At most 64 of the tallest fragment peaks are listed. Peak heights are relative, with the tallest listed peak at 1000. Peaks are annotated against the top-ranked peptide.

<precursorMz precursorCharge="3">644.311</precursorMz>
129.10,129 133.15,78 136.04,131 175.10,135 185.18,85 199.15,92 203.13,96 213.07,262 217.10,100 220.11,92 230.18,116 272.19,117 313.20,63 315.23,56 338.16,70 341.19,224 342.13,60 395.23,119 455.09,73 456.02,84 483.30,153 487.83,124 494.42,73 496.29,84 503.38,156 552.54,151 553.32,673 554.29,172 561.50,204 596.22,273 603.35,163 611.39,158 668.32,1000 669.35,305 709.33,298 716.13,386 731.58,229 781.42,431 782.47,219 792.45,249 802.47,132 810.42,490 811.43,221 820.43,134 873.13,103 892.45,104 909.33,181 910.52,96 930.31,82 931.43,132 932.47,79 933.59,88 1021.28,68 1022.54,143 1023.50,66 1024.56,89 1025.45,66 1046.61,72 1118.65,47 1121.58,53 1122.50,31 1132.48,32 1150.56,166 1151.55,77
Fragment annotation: 175.10 -> y1 +R | 338.16 -> y2 +Y | 395.23 -> y3 +G | 496.29 -> y4 +T | 553.32 -> y5 +G | 668.32 -> y6 +D | 781.42 -> y7 +L | 909.33 -> y8 +Q | 1024.56 -> y9 +D | 1121.58 -> y10 +P | 561.50 -> y10++ | 217.10 -> b2 +SE | 483.30 -> b4 +EH | 596.22 -> b5 +L | 709.33 -> b6 +L | 810.42 -> b7 +T | 1022.54 -> b9 +PD | 1150.56 -> b10 +Q | 892.45 -> y8-NH3 | 716.13 -> y13-H2O++ | 199.15 -> b2-H2O | 792.45 -> b7-H2O | 1132.48 -> b10-H2O | 136.04 -> immonium Y | 554.29 -> y5 M+1 | 669.35 -> y6 M+1 | 811.43 -> b7 M+1 | 910.52 -> y8 M+1 | 1023.50 -> b9 M+1 | 1025.45 -> y9 M+1 | 1122.50 -> y10 M+1 | 1151.55 -> b10 M+1
ID: SEEHLLTPDQLDGTGYR
Match probability: 99%
Runners-up: none in contention
Molecular formula: C82H127N23O31 | Calculated mass: 1929.9068 Da | Bonds covered: 14 of 16 | Protein: Rho GTPase-activating protein 11A (Arhgap11a, Q80Y19) | Organism: Mus musculus | Neutral mass: 1929.911 Da | Stretches of unproven order: S1-E2, E3-H4

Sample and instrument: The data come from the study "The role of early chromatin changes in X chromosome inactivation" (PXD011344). Sample origin: Mus musculus. The sample: strain: TX1072 female embryonic stem cell line or derived clone; material: embryonic stem cell nuclear extract; extract: anti-FLAG immunoprecipitation, on-bead digest. The enzyme used for digestion was trypsin. The peptide ions were fragmented by HCD; the mass spectrometer was Orbitrap Fusion. Fragment m/z values are accurate only to about 0.5.